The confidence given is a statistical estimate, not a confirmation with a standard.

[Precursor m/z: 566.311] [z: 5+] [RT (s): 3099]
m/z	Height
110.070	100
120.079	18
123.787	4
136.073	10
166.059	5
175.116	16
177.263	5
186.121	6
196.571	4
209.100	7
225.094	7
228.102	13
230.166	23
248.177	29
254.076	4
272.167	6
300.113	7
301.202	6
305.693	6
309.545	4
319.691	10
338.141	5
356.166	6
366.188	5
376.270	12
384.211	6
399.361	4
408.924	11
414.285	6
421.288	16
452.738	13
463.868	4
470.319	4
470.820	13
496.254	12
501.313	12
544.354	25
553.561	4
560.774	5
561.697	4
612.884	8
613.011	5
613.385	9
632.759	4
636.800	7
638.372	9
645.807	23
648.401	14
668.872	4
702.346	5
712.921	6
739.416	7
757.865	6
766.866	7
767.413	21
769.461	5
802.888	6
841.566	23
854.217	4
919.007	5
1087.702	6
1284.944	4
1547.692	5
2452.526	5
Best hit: [+229.1629]-AISHEHSPSDLEAHFVPLVK[+229.1629]R, very high
Mods: a TMT 6/10/11-plex tag on the N-terminus and a TMT 6/10/11-plex tag on K20 | Molecular formula: C122[13C]8H205N33[15N]2O35 | Calculated mass: 2826.5546 Da | Cleavages seen: 15 of 20 | Organism: Mus musculus | Order not shown by the fragments: P8-D10, P17-K20
Marked peaks: 110.070 -> immonium H, 120.079 -> immonium F, 175.116 -> y1, 209.100 -> internal AH, 225.094 -> internal SH, 230.166 -> cleaved tag, 300.113 -> internal PSD, 301.202 -> b1, 319.691 -> b4++, 338.141 -> internal EAH, 356.166 -> internal AHF, 384.211 -> b5++, 408.924 -> y8+++, 414.285 -> b2, 421.288 -> y5++, 452.738 -> b6++, 470.820 -> y6++, 496.254 -> b7++, 501.313 -> b3, 544.354 -> y7++, 612.884 -> y8++, 613.011 -> y14+++, 613.385 -> y8++ isotope, 636.800 -> b10-H2O++, 638.372 -> b4, 645.807 -> b10++, 648.401 -> y9++, 702.346 -> b11++, 712.921 -> y10++, 739.416 -> a5, 757.865 -> b12-H2O++, 766.866 -> b12++, 767.413 -> b5, 769.461 -> y11++, 841.566 -> y5, 919.007 -> y14++, 1087.702 -> y7

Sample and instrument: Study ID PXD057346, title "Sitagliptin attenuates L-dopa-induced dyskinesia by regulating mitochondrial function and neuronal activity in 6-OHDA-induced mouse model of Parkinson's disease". The sample originates from Mus musculus. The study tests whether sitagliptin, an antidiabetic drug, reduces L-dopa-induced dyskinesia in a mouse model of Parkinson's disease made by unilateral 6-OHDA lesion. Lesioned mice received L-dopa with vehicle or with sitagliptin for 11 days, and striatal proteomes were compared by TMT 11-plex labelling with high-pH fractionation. Experimental condition: run type: fraction series; material: striatum; mixed conditions: vehicle + L-dopa and sitagliptin + L-dopa; fraction: fraction 05. The proteins had been digested by trypsin. Instrument and fragmentation method: Orbitrap Exploris 240, HCD.